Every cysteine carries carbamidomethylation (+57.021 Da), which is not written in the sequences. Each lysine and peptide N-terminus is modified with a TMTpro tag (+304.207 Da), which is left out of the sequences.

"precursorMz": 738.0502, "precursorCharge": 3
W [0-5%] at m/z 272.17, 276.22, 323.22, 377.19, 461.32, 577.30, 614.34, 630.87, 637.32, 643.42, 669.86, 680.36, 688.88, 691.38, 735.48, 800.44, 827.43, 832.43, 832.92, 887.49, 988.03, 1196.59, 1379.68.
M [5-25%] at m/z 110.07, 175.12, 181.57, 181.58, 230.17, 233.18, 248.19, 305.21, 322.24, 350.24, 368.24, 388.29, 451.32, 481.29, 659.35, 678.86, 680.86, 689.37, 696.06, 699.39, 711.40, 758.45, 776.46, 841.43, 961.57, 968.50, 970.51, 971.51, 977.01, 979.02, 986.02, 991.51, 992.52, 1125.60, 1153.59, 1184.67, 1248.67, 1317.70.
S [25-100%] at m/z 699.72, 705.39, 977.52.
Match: RLS[Phospho]DEHEPEQRK 99%
Modified residues: phosphorylation on S3
Formula: C78[13C]14H153N24[15N]4O32P
Mass error: -0.3 ppm
Matched intensity: 41%
Cleavages seen: 6 of 11
Interpreted peaks:
precursor-H3PO4+++	705.39
y5++	481.29
intact tag	305.21
b4-H3PO4+	758.45
y1+	451.32
y3++	368.24
b7-H3PO4+	1153.59
y8++	678.86
y5+	961.57
imm(H)	110.07
b7-H3PO4++	577.30
y8-H2O++	669.86
b1+	461.32
y7++	614.34
y3+	735.48
y11-H3PO4++	827.43
b9-H3PO4+	1379.68
b3-H3PO4+	643.42
b11-H3PO4++ iso1	832.92
b5-H3PO4+	887.49
b11-H3PO4++	832.43

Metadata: The biological material was derived from Mus musculus. Sample details: material: bone marrow-derived macrophages. Cleavage enzyme: trypsin. Instrument used: Orbitrap Eclipse. Fragmentation used: HCD.